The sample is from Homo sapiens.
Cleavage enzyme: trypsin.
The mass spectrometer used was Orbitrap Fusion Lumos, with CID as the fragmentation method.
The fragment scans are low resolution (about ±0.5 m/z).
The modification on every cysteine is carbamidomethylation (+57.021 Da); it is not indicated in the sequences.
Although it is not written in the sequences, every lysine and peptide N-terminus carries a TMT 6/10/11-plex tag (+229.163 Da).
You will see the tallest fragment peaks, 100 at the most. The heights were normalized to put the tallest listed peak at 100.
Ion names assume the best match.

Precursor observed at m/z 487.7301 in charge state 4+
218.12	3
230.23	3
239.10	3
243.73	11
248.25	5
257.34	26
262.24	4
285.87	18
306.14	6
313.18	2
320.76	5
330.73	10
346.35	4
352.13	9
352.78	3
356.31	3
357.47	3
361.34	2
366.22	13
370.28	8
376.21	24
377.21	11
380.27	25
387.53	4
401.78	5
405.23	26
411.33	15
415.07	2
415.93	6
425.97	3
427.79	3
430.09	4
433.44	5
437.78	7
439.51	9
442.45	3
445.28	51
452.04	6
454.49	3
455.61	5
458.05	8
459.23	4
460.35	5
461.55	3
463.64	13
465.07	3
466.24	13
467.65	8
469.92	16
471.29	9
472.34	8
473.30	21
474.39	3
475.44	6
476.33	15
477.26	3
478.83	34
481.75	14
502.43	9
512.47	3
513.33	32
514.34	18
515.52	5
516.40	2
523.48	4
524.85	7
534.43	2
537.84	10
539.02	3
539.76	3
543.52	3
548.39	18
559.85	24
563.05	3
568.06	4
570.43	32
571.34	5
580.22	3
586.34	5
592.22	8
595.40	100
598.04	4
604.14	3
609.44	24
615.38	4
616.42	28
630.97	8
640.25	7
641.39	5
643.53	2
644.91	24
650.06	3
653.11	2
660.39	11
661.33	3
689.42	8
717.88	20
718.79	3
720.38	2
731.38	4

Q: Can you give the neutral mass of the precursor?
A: Neutral mass: 1946.891 Da; formula: (m/z − 1.00728) × 4.

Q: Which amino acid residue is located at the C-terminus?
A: Arginine, symbol R.

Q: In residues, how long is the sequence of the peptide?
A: The peptide has 14 residues.

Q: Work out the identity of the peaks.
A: 262.24 y2, 376.21 y3, 513.33 y4, 660.39 y5, 502.43 y8^2, 559.85 y9^2, 609.44 y10^2, 717.88 y12^2, 478.83 y12^3, 731.38 b4, 366.22 b4^2, 537.84 b7^2, 595.40 b8^2, 644.91 b9^2, 661.33 y5 isotope

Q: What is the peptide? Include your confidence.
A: FHGCVDEDVFHNSR
Match confidence: near certain, 99%

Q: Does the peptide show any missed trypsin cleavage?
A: Zero.

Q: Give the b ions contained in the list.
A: b4, b7, b8 and b9.

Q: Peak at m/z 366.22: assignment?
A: You are looking at b4^2 at m/z 366.22, which corresponds to the first 4 residues (FHGC), charge 2+.